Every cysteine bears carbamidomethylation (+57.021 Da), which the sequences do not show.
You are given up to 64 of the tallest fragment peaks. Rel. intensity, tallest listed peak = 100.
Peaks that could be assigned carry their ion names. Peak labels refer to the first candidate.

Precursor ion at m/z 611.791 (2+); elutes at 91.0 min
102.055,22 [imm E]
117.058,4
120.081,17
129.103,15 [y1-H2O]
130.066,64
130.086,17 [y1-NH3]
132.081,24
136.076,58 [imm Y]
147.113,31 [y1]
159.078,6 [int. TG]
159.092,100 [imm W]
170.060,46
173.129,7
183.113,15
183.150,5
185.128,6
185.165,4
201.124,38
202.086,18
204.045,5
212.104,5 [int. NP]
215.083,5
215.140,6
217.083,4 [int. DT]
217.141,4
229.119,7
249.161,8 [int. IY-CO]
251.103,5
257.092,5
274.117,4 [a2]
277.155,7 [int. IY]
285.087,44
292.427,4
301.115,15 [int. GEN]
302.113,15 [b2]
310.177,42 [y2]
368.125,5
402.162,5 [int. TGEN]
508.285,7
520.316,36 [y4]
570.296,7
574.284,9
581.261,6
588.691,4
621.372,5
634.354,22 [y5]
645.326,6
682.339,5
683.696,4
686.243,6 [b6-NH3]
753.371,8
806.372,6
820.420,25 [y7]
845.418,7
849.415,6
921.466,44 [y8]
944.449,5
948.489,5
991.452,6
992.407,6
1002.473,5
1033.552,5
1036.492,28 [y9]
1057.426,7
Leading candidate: WDTGENPIYK (90%)
Share of listed intensity explained: 53%
Cleavages seen: 7 of 9
Residues whose order the peaks leave open: G4-E5, P7-I8

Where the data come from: The analysed material came from Homo sapiens. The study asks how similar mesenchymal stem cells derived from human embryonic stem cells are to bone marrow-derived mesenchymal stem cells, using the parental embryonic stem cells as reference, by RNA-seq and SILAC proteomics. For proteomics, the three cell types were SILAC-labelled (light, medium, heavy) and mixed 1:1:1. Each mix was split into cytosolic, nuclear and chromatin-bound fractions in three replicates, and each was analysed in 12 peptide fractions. Experimental condition: material: cultured cells; method: SILAC triplex (light, medium, heavy), Q Exactive HCD DDA; mixed cell types: embryonic stem cells, embryonic stem cell-derived MSC, bone marrow-derived MSC; extract: chromatin-bound protein fraction; fraction: 1. Peptides were produced with trypsin as the protease. For these spectra the fragmentation method was HCD.